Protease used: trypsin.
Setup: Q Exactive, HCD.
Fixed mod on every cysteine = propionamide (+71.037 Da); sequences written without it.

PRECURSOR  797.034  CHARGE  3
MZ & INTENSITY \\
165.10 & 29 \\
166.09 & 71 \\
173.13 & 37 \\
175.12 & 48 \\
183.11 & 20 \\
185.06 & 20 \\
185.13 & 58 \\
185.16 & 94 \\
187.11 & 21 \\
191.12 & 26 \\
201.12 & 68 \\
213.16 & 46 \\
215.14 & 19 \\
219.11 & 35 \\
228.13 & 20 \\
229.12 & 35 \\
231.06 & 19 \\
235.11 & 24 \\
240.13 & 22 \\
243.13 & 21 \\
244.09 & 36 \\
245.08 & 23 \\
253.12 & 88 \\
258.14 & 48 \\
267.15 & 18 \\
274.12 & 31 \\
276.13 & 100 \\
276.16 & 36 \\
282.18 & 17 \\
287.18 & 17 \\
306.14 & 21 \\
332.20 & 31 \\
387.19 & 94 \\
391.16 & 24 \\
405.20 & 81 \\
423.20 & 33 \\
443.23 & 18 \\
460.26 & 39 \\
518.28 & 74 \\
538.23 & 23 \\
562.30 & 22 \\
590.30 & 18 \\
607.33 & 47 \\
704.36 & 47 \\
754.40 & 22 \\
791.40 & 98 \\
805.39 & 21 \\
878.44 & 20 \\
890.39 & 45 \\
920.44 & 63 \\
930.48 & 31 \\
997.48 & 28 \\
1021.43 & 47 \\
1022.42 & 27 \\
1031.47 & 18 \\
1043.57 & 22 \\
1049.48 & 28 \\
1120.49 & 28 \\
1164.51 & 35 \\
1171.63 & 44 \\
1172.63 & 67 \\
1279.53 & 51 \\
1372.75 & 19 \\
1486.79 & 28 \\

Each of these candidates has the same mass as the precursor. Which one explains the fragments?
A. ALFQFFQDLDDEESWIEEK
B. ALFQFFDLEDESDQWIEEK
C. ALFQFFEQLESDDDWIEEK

Chosen: A (ALFQFFQDLDDEESWIEEK). How many b and y ions match? 15 for A, 9 for B and 9 for C.

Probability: 0.99
Annotated peaks: b2 at 185.13; y2-H2O at 258.14; y2 at 276.16; b3 at 332.20; y3-H2O at 387.19; y3 at 405.20; internal FQF at 423.20; b4-NH3 at 443.23; b4 at 460.26; y4 at 518.28; internal FFQD at 538.23; b5-NH3 at 590.30; b5 at 607.33; y5 at 704.36; b6 at 754.40; y6 at 791.40; y7 at 920.44; b8 at 997.48; y8-H2O at 1031.47; y8 at 1049.48; y9 at 1164.51; y10 at 1279.53